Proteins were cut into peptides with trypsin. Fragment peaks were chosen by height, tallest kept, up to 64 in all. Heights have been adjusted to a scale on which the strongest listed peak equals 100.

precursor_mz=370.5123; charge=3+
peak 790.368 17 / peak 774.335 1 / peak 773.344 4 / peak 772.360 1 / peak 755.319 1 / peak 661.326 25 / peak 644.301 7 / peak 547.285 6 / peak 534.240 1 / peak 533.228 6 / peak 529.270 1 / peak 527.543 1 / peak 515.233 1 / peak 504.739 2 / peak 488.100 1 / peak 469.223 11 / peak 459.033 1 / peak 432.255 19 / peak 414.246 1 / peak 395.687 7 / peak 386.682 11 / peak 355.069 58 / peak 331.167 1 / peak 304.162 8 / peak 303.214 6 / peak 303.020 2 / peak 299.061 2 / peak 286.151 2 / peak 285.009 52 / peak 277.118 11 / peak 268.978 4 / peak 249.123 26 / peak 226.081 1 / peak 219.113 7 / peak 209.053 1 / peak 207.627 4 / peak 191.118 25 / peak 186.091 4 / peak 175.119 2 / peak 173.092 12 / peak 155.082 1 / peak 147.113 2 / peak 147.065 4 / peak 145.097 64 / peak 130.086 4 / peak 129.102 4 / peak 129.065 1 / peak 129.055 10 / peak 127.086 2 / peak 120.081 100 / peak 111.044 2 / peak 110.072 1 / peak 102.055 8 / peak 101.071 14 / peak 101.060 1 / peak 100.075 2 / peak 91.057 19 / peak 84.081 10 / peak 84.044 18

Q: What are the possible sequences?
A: TAFENDERK (secure)

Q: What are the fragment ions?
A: 120.081 [imm(F)]; 145.097 [a2]; 249.123 [int(FE-CO)]; 191.118 [int(AF-CO)]; 661.326 [y5]; 432.255 [y3]; 84.044 [imm(E-H2O)]; 790.368 [y6]; 173.092 [b2]; 277.118 [int(FE)]; 469.223 [y7++]; 386.682 [y6-H2O++]; 84.081 [imm(K-NH3)]; 102.055 [imm(E)]; 644.301 [y5-NH3]; 219.113 [int(AF)]; 395.687 [y6++]; 303.214 [y2]; 547.285 [y4]; 773.344 [y6-NH3]; 130.086 [y1-NH3]; 207.627 [y3-H2O++]; 129.102 [y1-H2O]; 147.113 [y1]; 504.739 [y8++]; 286.151 [int(ER)]; 529.270 [y4-H2O]; 772.360 [y6-H2O]; 331.167 [y5++]; 414.246 [y3-H2O]; 155.082 [b2-H2O]

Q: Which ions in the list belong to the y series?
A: y1, y2, y3, y4, y5, y6, y7 and y8.

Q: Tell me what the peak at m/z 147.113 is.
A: m/z 147.113, ion y1, the last residue (K), charge 1+.

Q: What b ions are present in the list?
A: b2.